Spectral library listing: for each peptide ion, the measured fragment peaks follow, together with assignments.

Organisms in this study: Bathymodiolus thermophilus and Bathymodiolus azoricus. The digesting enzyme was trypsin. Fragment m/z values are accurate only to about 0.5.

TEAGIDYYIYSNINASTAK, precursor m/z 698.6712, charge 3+
m/z 231.2 (I 12.1) (b2+)
m/z 406.4 (I 6.9)
m/z 472.4 (I 5.8) (b5+)
m/z 488.4 (I 7.8)
m/z 513.9 (I 12.3) (b9++)
m/z 526.1 (I 19.0)
m/z 534.7 (I 12.1) (y10++)
m/z 582.6 (I 12.1)
m/z 586.2 (I 6.2) (b10-H2O++)
m/z 591.4 (I 32.2) (y6+ or y11++)
m/z 592.3 (I 28.8)
m/z 593.2 (I 7.1)
m/z 595.3 (I 9.6) (b10++)
m/z 611.1 (I 6.5)
m/z 631.3 (I 8.0)
m/z 635.4 (I 8.3)
m/z 636.4 (I 14.1)
m/z 638.9 (I 5.8) (b11++)
m/z 649.4 (I 6.9)
m/z 656.6 (I 7.4)
m/z 659.5 (I 8.0)
m/z 668.5 (I 11.8)
m/z 672.8 (I 6.0) (y12++)
m/z 673.7 (I 10.5)
m/z 674.4 (I 6.5)
m/z 680.5 (I 24.5)
m/z 681.5 (I 51.6)
m/z 682.4 (I 8.9)
m/z 683.3 (I 6.9)
m/z 687.1 (I 100.0) (b12-H2O++)
m/z 688.3 (I 9.4)
m/z 689.7 (I 54.7)
m/z 690.5 (I 27.0)
m/z 704.5 (I 6.9) (y7+)
m/z 711.4 (I 6.0)
m/z 720.6 (I 6.0)
m/z 725.8 (I 13.4)
m/z 744.1 (I 11.8)
m/z 745.3 (I 8.3)
m/z 748.8 (I 7.6)
m/z 749.6 (I 11.4)
m/z 750.4 (I 10.7)
m/z 752.5 (I 48.4) (b13++)
m/z 753.4 (I 10.9)
m/z 756.9 (I 9.4)
m/z 760.6 (I 11.4)
m/z 761.4 (I 10.0)
m/z 790.2 (I 9.6)
m/z 801.4 (I 5.8) (y8-NH3+)
m/z 803.1 (I 7.1)
m/z 804.3 (I 6.9)
m/z 805.5 (I 7.4)
m/z 809.7 (I 6.2)
m/z 817.5 (I 9.4)
m/z 818.4 (I 12.1) (y8+)
m/z 827.7 (I 10.0)
m/z 831.7 (I 6.7)
m/z 837.9 (I 7.1)
m/z 845.1 (I 60.5) (b15++)
m/z 846.0 (I 5.8)
m/z 850.6 (I 10.0)
m/z 870.3 (I 6.7)
m/z 880.6 (I 5.8)
m/z 888.6 (I 56.0) (b16++)
m/z 889.6 (I 9.6)
m/z 895.5 (I 5.8)
m/z 904.0 (I 5.8)
m/z 905.4 (I 34.2) (y9+)
m/z 906.5 (I 7.1) (y9+ 13C)
m/z 913.5 (I 39.1) (b8+)
m/z 914.4 (I 31.2)
m/z 918.6 (I 7.8)
m/z 923.8 (I 35.0)
m/z 924.7 (I 48.2)
m/z 932.6 (I 48.0) (y17++)
m/z 933.6 (I 12.1)
m/z 937.8 (I 6.9)
m/z 942.6 (I 5.8)
m/z 948.4 (I 6.0)
m/z 952.4 (I 12.5)
m/z 957.1 (I 12.7)
m/z 960.4 (I 6.0)
m/z 965.9 (I 18.1)
m/z 991.3 (I 7.6)
m/z 1026.4 (I 30.8) (b9+)
m/z 1027.5 (I 8.0) (b9+ 13C)
m/z 1033.5 (I 11.4)
m/z 1051.5 (I 16.3)
m/z 1052.5 (I 7.4)
m/z 1068.5 (I 13.8) (y10+)
m/z 1069.5 (I 8.7) (y10+ 13C)
m/z 1070.7 (I 14.1)
m/z 1115.5 (I 6.0)
m/z 1161.5 (I 9.4)
m/z 1189.7 (I 8.9) (b10+)
m/z 1232.5 (I 11.4)
m/z 1249.4 (I 10.7)
m/z 1250.2 (I 9.6)
m/z 1390.8 (I 5.8) (b12+)
m/z 1391.5 (I 10.9)
Conf.: 99%

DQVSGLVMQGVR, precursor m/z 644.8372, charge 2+
m/z 226.2 (I 7.4) (b2-H2O+)
m/z 244.0 (I 38.6) (b2+)
m/z 245.2 (I 6.8)
m/z 274.3 (I 7.8) (y2+)
m/z 331.4 (I 32.2) (y3+)
m/z 343.3 (I 34.6) (b3+)
m/z 344.3 (I 6.8)
m/z 385.3 (I 8.7)
m/z 414.3 (I 6.4)
m/z 430.3 (I 15.0) (b4+)
m/z 431.2 (I 7.7)
m/z 436.2 (I 6.7)
m/z 459.4 (I 31.1) (y4+)
m/z 460.3 (I 8.9) (y4+ 13C)
m/z 468.3 (I 12.6)
m/z 469.4 (I 7.0)
m/z 515.2 (I 8.1)
m/z 523.4 (I 14.2) (y10++)
m/z 531.0 (I 17.7)
m/z 538.7 (I 6.2)
m/z 556.8 (I 6.2)
m/z 565.3 (I 12.9)
m/z 566.3 (I 9.2)
m/z 582.3 (I 15.2) (b6-H2O+)
m/z 583.3 (I 26.7) (b6-NH3+)
m/z 586.6 (I 6.5)
m/z 587.8 (I 7.9)
m/z 588.8 (I 7.5)
m/z 590.3 (I 90.4) (y5+)
m/z 591.5 (I 11.7) (y5+ 13C)
m/z 598.0 (I 7.5)
m/z 599.5 (I 7.8)
m/z 600.3 (I 41.7) (b6+)
m/z 601.3 (I 15.5) (b6+ 13C)
m/z 602.1 (I 7.7)
m/z 604.8 (I 7.2)
m/z 607.0 (I 7.3)
m/z 609.3 (I 8.9)
m/z 618.1 (I 11.9)
m/z 621.1 (I 9.3)
m/z 622.8 (I 11.1)
m/z 624.0 (I 12.4)
m/z 626.4 (I 34.6)
m/z 627.4 (I 26.3)
m/z 628.4 (I 6.6)
m/z 632.8 (I 9.2)
m/z 635.2 (I 48.2)
m/z 636.0 (I 88.0) (precursor-H2O++)
m/z 681.4 (I 20.0) (b7-H2O+)
m/z 682.4 (I 19.1)
m/z 683.3 (I 11.3)
m/z 689.4 (I 72.9) (y6+)
m/z 690.5 (I 21.4) (y6+ 13C)
m/z 695.2 (I 10.6)
m/z 699.4 (I 51.7) (b7+)
m/z 700.4 (I 11.5) (b7+ 13C)
m/z 745.8 (I 6.3)
m/z 751.6 (I 11.1)
m/z 752.6 (I 12.3)
m/z 760.4 (I 6.3)
m/z 766.7 (I 9.4)
m/z 768.5 (I 7.9)
m/z 777.3 (I 7.0)
m/z 779.9 (I 11.1)
m/z 787.9 (I 11.5)
m/z 794.2 (I 6.6)
m/z 802.5 (I 12.6) (y7+)
m/z 803.5 (I 8.5)
m/z 808.6 (I 43.6)
m/z 809.6 (I 14.6)
m/z 812.5 (I 6.8) (b8-H2O+)
m/z 818.6 (I 8.3)
m/z 822.7 (I 7.2)
m/z 830.3 (I 25.4) (b8+)
m/z 831.4 (I 15.7) (b8+ 13C)
m/z 832.6 (I 6.6)
m/z 834.5 (I 6.5)
m/z 843.9 (I 10.7)
m/z 844.6 (I 10.3)
m/z 852.6 (I 9.4)
m/z 853.7 (I 7.3)
m/z 859.6 (I 47.4) (y8+)
m/z 860.5 (I 25.6) (y8+ 13C)
m/z 872.7 (I 51.0)
m/z 873.6 (I 13.2)
m/z 896.5 (I 9.0)
m/z 916.6 (I 7.4)
m/z 946.5 (I 100.0) (y9+)
m/z 947.5 (I 66.2) (y9+ 13C)
m/z 958.4 (I 22.3) (b9+)
m/z 959.5 (I 13.8) (b9+ 13C)
m/z 998.5 (I 7.2) (b10-NH3+)
m/z 1015.5 (I 10.8) (b10+)
m/z 1016.4 (I 11.7)
m/z 1045.5 (I 45.2) (y10+)
m/z 1046.7 (I 19.6) (y10+ 13C)
m/z 1059.5 (I 10.9)
m/z 1060.6 (I 8.4)
m/z 1114.5 (I 33.0) (b11+)
m/z 1115.6 (I 15.0) (b11+ 13C)
Conf.: 99%

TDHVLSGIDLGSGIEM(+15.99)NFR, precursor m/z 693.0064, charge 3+
m/z 375.5 (I 6.1)
m/z 392.6 (I 7.0)
m/z 403.4 (I 6.4)
m/z 419.1 (I 10.5)
m/z 433.4 (I 6.4)
m/z 436.2 (I 6.1)
m/z 441.7 (I 8.6)
m/z 443.4 (I 9.9)
m/z 470.0 (I 24.9) (b9++)
m/z 472.8 (I 6.4)
m/z 475.2 (I 6.4)
m/z 476.5 (I 6.7)
m/z 477.4 (I 8.3)
m/z 485.4 (I 22.0)
m/z 504.8 (I 19.8)
m/z 513.5 (I 18.8)
m/z 514.2 (I 9.3)
m/z 517.6 (I 18.5)
m/z 526.3 (I 6.4) (b10++)
m/z 531.2 (I 6.4)
m/z 541.4 (I 14.7)
m/z 543.4 (I 8.9)
m/z 549.6 (I 6.7)
m/z 557.4 (I 6.4)
m/z 561.5 (I 21.4)
m/z 562.3 (I 16.6)
m/z 567.7 (I 7.0)
m/z 570.2 (I 35.8) (y10++)
m/z 575.3 (I 9.6)
m/z 576.3 (I 8.6)
m/z 583.4 (I 22.4) (y4+)
m/z 584.4 (I 22.7)
m/z 585.4 (I 17.9)
m/z 586.3 (I 7.3)
m/z 589.3 (I 8.3)
m/z 590.0 (I 9.9)
m/z 593.4 (I 15.6)
m/z 598.5 (I 15.3) (b12++)
m/z 602.7 (I 17.2)
m/z 609.0 (I 13.1)
m/z 610.4 (I 6.7)
m/z 614.1 (I 7.7)
m/z 615.1 (I 17.6)
m/z 618.1 (I 35.1) (b13-H2O++)
m/z 619.0 (I 12.5)
m/z 622.8 (I 11.2)
m/z 626.8 (I 21.4)
m/z 627.6 (I 12.5)
m/z 629.8 (I 8.9)
m/z 630.5 (I 10.2)
m/z 649.3 (I 11.5)
m/z 654.4 (I 9.9)
m/z 660.6 (I 12.5)
m/z 662.1 (I 11.8)
m/z 662.8 (I 10.5)
m/z 664.0 (I 9.3)
m/z 666.5 (I 17.9)
m/z 669.4 (I 29.4)
m/z 670.3 (I 13.7)
m/z 671.1 (I 8.6)
m/z 672.4 (I 13.1)
m/z 674.6 (I 53.7) (b14-H2O++)
m/z 675.3 (I 17.6)
m/z 676.0 (I 14.4)
m/z 681.2 (I 51.8)
m/z 682.1 (I 31.6)
m/z 683.6 (I 100.0) (b14++)
m/z 685.2 (I 9.6)
m/z 712.3 (I 86.6) (y5+)
m/z 713.3 (I 26.5) (y5+ 13C)
m/z 714.3 (I 14.4)
m/z 725.6 (I 7.0)
m/z 734.4 (I 9.6)
m/z 738.8 (I 16.0)
m/z 744.2 (I 7.0)
m/z 748.1 (I 28.4) (b15++)
m/z 756.8 (I 12.5)
m/z 782.4 (I 8.6)
m/z 791.7 (I 11.8)
m/z 813.3 (I 15.3) (y15++)
m/z 823.5 (I 25.2) (b8+)
m/z 825.4 (I 17.6) (y6+)
m/z 827.5 (I 11.2)
m/z 877.6 (I 10.9)
m/z 879.3 (I 12.5)
m/z 882.5 (I 32.3) (y7+)
m/z 883.5 (I 20.4) (y7+ 13C)
m/z 938.5 (I 25.2) (b9+)
m/z 939.5 (I 9.9) (b9+ 13C)
m/z 943.2 (I 10.2)
m/z 944.4 (I 9.3)
m/z 952.1 (I 17.6) (b18++)
m/z 1009.5 (I 11.2)
m/z 1028.5 (I 9.9)
m/z 1052.4 (I 6.7)
m/z 1083.6 (I 7.3)
m/z 1109.6 (I 10.2)
m/z 1110.6 (I 8.6)
m/z 1185.9 (I 8.6)
m/z 1223.7 (I 7.0)
Conf.: 99%